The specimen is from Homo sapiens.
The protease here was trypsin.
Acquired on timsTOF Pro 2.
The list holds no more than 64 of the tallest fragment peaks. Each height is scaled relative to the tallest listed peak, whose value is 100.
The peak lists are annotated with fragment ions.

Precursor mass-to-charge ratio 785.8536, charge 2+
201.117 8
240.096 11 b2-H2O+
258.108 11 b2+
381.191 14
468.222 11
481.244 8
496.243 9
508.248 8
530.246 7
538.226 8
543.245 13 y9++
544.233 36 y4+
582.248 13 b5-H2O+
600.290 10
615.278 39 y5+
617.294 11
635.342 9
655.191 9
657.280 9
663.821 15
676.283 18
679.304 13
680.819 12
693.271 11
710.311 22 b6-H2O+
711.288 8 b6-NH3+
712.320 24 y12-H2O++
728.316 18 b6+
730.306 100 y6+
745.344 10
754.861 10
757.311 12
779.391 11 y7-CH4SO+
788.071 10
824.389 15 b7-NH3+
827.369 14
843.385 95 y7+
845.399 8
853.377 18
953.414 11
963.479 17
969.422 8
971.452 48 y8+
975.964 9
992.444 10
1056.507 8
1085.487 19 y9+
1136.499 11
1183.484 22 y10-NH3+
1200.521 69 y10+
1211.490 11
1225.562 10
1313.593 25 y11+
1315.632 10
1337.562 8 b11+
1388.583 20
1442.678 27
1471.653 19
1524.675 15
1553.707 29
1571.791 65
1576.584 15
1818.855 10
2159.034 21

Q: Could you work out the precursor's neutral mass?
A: 1569.693 Da; that is (m/z − 1.00728) times 2.

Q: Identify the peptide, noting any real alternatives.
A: EQLDNQLDAYM(ox)SK
P(correct): 99%
Could also be: -